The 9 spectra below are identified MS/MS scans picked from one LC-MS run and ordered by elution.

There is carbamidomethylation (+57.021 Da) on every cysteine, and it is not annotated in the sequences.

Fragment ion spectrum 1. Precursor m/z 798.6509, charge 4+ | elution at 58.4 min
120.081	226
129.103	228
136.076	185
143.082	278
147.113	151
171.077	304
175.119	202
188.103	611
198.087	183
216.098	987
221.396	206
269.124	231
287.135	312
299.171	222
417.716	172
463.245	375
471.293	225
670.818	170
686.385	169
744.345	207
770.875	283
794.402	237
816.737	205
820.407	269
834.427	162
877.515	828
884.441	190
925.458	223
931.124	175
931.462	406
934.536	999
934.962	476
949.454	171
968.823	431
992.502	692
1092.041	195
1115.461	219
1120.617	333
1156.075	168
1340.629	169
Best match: NTALETLHQNSITQVSIYEVDKQDCRK as its M+1 isotope (probable)
Bond coverage: 15 of 26
Assigned peaks:
129.103,y1-H2O
136.076,imm Y
147.113,y1
188.103,a2
198.087,b2-H2O
216.098,b2
269.124,b3-H2O
287.135,b3
417.716,y6++
463.245,y3
670.818,y10++
770.875,y12++
816.737,y20+++
820.407,y13++
834.427,y6
884.441,y14++
931.124,y23+++
931.462,y23+++ 13C
934.962,y15++
949.454,y7
968.823,y24+++
992.502,y25+++
1092.041,y18++
1156.075,y19++
1340.629,y10

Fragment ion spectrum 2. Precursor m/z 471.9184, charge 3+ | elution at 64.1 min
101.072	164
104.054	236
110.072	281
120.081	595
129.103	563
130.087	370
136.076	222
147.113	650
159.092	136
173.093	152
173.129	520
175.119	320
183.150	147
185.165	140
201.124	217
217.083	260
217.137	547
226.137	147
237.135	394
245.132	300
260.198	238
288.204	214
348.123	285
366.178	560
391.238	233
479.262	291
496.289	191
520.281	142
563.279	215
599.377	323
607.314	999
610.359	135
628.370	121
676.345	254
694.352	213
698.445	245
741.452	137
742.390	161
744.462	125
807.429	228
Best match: VHELQSLSEMLK (secure)
Bond coverage: 8 of 11
Assigned peaks:
101.072,imm Q
104.054,imm M
110.072,imm H
129.103,y1-H2O
130.087,y1-NH3
147.113,y1
173.129,internal SL-CO
201.124,internal SL
217.083,internal SE
217.137,internal ML-CO
237.135,b2
245.132,internal ML
260.198,y2
348.123,internal SEM
366.178,b3
391.238,y3
479.262,b4
520.281,y4
676.345,b6-H2O
694.352,b6

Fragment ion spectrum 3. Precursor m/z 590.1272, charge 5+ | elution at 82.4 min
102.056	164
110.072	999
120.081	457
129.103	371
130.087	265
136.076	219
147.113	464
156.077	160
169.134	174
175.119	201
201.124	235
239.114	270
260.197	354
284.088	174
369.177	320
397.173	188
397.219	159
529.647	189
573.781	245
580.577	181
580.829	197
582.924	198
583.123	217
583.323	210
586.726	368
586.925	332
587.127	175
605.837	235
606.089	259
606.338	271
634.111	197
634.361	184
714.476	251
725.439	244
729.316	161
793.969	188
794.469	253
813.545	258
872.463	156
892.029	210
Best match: QGDLITHVNGEPVHGLVHTEVVELILK (probable)
Bond coverage: 7 of 26
Assigned peaks:
102.056,imm E
110.072,imm H
129.103,y1-H2O
130.087,y1-NH3
147.113,y1
239.114,internal TH
260.197,y2
284.088,b3-NH3
397.173,b4-NH3
529.647,y14+++
573.781,b11-H2O++
586.726,prec-NH3^5
586.925,prec-NH3^5 13C
587.127,prec-NH3^5 13C2
714.476,y6
725.439,y13++
793.969,y14++
794.469,y14++ 13C
813.545,y7
892.029,y16++

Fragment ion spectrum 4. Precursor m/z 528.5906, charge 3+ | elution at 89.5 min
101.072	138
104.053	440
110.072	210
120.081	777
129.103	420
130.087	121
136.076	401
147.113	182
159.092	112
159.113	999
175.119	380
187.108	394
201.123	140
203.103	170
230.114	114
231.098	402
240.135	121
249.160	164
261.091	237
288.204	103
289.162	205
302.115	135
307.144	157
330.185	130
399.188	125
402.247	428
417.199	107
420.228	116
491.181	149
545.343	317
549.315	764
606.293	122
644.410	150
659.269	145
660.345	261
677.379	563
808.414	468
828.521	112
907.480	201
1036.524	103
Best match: SVTEMEVMQFLNR (secure)
Bond coverage: 10 of 12
Assigned peaks:
101.072,imm Q
104.053,imm M
120.081,imm F
159.113,a2
175.119,y1
187.108,b2
201.123,internal VT
203.103,internal TE-CO
231.098,internal TE
261.091,internal EM
289.162,y2
399.188,b4-H2O
402.247,y3
417.199,b4
491.181,internal TEME
549.315,y4
659.269,b6-H2O
660.345,y5-NH3
677.379,y5
808.414,y6
907.480,y7
1036.524,y8

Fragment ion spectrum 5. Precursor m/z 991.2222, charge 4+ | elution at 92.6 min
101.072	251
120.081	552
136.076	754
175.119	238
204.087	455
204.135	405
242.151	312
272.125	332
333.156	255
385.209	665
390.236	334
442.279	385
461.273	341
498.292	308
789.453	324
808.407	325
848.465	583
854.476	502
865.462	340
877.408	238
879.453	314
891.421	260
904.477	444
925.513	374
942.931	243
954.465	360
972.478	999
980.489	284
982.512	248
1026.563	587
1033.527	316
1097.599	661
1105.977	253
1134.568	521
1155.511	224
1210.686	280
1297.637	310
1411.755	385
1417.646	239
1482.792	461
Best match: YNYSLRPSGSYEFGTCEAQVLQLYTEDGTAVASVGK as its M+1 isotope (probable)
Bond coverage: 11 of 35
Assigned peaks:
101.072,imm Q
120.081,imm F
136.076,imm Y
204.135,y2
242.151,internal AVA
390.236,y4
461.273,y5
789.453,y9
904.477,y10
1033.527,y11
1105.977,b19++
1134.568,y12
1155.511,b20++
1297.637,y13
1417.646,b12

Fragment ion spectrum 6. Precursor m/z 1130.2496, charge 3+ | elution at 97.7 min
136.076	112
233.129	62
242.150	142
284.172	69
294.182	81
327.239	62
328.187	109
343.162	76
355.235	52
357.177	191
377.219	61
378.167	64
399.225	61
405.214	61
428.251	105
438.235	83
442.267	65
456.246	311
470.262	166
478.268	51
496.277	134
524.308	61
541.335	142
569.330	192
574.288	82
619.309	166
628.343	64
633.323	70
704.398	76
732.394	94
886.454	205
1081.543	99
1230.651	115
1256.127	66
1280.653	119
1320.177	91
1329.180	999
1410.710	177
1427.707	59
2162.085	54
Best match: VDIAGIYPPVTTPFTATAEVDYGKLEENLHK (probable)
Bond coverage: 9 of 30
Assigned peaks:
136.076,imm Y
242.150,internal IAG
284.172,y2
294.182,internal PPV
328.187,b3
355.235,internal IAGI
357.177,internal ENL
378.167,internal VDY
399.225,b4
405.214,internal AGIY
428.251,a5
438.235,b5-H2O
456.246,b5
496.277,internal PPVTT
541.335,a6
569.330,b6
704.398,a7
732.394,b7
1081.543,y19++
1230.651,y10
1280.653,y23++
1320.177,y24-H2O++
1329.180,y24++
1410.710,y25++
1427.707,y12-NH3
2162.085,y19

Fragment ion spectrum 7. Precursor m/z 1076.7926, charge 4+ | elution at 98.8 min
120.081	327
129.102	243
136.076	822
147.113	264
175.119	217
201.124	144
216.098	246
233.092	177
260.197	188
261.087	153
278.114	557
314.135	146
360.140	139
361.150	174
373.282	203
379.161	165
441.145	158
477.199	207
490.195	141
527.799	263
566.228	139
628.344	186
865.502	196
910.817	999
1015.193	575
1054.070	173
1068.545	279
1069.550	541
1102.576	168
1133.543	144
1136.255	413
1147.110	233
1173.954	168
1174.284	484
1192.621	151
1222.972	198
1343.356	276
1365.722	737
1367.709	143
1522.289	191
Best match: YNTEEFITVYPTDPPKDWPVVTLIAEDDRHYNIPVR as its M+1 isotope (probable)
Bond coverage: 13 of 35
Assigned peaks:
120.081,imm F
136.076,imm Y
175.119,y1
201.124,internal TV
216.098,internal NT
261.087,b2-NH3
278.114,b2
314.135,internal PTD
360.140,internal TEE
361.150,b3-H2O
379.161,b3
477.199,internal YPTD
490.195,b4-H2O
527.799,y8++
910.817,y23+++
1015.193,y26+++
1054.070,y18++
1069.550,y27+++
1102.576,y28+++
1136.255,y29+++
1147.110,y19++
1173.954,y30+++
1174.284,y30+++ 13C
1222.972,y31+++
1365.722,y23++
1522.289,y26++

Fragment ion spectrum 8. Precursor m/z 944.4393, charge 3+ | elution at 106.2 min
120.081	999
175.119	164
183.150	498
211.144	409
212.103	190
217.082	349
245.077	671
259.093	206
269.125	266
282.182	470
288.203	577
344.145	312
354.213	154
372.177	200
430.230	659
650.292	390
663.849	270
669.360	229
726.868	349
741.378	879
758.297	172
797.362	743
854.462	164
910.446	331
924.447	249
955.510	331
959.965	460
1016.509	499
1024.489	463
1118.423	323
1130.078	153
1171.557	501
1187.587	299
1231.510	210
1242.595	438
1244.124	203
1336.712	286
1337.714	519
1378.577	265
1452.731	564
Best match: SEGSPSENSQDLFPLAFNLFCSDLR as its M+1 isotope (probable)
Bond coverage: 12 of 24
Assigned peaks:
120.081,imm F
175.119,y1
183.150,internal PL-CO
211.144,internal PL
217.082,b2
282.182,internal PLA
288.203,y2
650.292,y5
726.868,y12++
797.362,y6
910.446,y7
1024.489,y8
1118.423,b11
1171.557,y9
1231.510,b12
1242.595,y10
1378.577,b13
1452.731,y12

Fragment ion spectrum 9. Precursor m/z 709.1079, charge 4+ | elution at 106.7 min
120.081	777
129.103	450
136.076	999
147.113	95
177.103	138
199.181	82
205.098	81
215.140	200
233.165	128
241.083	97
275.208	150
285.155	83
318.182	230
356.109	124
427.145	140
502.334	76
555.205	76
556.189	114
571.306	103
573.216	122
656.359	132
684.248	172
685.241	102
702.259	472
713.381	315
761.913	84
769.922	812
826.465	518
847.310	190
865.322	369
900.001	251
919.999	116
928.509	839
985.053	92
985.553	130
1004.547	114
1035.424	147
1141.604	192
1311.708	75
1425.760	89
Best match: QEDAEEYLGFILNGLHEEMLNLKK (secure)
Bond coverage: 14 of 23
Assigned peaks:
120.081,imm F
129.103,y1-H2O
136.076,imm Y
147.113,y1
177.103,internal GF-CO
205.098,internal GF
241.083,b2-NH3
275.208,y2
285.155,internal LNG
318.182,internal LGF
356.109,b3-NH3
427.145,b4-NH3
502.334,y4
555.205,b5-H2O
556.189,b5-NH3
571.306,y9++
573.216,b5
656.359,y11++
684.248,b6-H2O
702.259,b6
713.381,y12++
769.922,y13++
826.465,y14++
847.310,b7-H2O
865.322,b7
900.001,y15++
919.999,y16-NH3++
928.509,y16++
985.053,y17++
985.553,y17++ 13C
1004.547,y8
1035.424,b9
1141.604,y9
1311.708,y11
1425.760,y12

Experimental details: The sample is from Homo sapiens. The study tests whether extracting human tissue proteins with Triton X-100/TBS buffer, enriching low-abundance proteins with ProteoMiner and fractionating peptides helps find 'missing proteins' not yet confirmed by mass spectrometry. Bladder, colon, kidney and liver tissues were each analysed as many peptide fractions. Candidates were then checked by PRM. Sample details: material: kidney tissue; method: LC-MS/MS, Q Exactive HF. The digest was prepared with trypsin. Fragmentation: HCD.